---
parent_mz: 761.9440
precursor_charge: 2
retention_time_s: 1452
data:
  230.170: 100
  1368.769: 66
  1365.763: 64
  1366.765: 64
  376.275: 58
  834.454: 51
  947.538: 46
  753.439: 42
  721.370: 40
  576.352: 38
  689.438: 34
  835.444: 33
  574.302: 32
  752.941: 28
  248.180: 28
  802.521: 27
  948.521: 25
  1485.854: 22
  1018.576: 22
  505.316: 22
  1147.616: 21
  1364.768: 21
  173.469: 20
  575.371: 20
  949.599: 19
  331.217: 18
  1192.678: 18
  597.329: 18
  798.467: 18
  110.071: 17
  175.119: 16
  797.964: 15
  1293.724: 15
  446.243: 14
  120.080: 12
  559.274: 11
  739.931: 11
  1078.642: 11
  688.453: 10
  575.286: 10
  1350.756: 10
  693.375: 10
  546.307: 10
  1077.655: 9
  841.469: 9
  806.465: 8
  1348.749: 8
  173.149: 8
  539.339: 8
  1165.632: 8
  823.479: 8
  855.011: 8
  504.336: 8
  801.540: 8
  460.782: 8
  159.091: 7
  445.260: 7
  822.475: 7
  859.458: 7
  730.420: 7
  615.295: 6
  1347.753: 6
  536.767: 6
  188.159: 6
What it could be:
#1 [+229.1629]-TNEFLIAQ[+0.9840]K[+229.1629] (confidence 0.99)
Formula: C64[13C]8H117N13[15N]2O20 | Matched intensity: 50% | Protein's organism: Chaetomium thermophilum | Observed mass: 1521.873 Da | Residues whose order the peaks leave open: none
Peak annotations:
- y1, 376.275
- y2, 505.316
- y3, 576.352
- y4, 689.438
- y5, 802.521
- y6, 949.599
- y7, 1078.642
- y8, 1192.678
- b1, 331.217
- b2, 445.260
- b3, 574.302
- b4, 721.370
- b5, 834.454
- b6, 947.538
- b7, 1018.576
- b8, 1147.616
- a3, 546.307
- a4, 693.375
- a5, 806.465
- p-H2O++, 752.941
- p-NH3++, 753.439
- immonium F, 120.080
- intact tag, 230.170

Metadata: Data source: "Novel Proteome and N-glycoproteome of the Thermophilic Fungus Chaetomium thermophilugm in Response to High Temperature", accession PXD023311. The analysed material came from Thermochaetoides thermophila. Experimental condition: strain: CGMCC 3.17990; material: mycelium; medium: CCM medium; time: 3 days growth; temperature: 30, 50 and 55 °C mixed in one TMT set; fraction: 17. Digested with trypsin. For these measurements the instrument was Q Exactive Plus and fragmentation was done by HCD.